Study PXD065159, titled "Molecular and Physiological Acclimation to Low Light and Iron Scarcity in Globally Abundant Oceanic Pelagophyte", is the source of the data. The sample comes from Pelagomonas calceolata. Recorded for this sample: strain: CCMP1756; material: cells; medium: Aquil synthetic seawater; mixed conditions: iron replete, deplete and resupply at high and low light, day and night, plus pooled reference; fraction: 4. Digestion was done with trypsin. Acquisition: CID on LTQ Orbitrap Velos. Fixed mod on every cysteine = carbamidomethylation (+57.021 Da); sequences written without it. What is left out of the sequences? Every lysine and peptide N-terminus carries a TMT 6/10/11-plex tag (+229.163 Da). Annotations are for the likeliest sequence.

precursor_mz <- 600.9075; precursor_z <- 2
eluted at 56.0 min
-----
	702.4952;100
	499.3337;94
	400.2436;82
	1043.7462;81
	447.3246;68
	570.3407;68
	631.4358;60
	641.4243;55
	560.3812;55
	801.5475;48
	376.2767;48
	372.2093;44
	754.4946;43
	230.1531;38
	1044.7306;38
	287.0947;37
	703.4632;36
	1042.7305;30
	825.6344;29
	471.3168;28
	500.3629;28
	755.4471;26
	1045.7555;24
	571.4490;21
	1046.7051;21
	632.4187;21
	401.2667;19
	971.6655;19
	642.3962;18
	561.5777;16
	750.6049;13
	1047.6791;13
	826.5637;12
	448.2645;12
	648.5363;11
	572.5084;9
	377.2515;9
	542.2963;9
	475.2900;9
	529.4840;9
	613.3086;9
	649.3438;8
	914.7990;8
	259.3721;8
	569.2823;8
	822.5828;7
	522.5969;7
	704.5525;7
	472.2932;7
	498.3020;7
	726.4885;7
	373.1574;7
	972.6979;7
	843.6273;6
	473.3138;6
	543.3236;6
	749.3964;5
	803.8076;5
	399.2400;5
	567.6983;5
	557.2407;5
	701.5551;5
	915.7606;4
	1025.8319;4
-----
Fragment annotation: y5 702.50; b3 499.33; y2 447.32; y4 631.44; b5 641.42; y3 560.38; y6 801.55; y1 376.28; b6 754.49; y6++ 401.27
Putative peptide: GLVAALAK
Reliability: 99%
Modified residues: only the fixed ones; Chemical formula: C50[13C]8H103N11[15N]2O13; Monoisotopic mass: 1199.8007 Da; Share of listed intensity explained: 38%; Observed mass: 1199.800 Da; Order taken from the database: G1-L2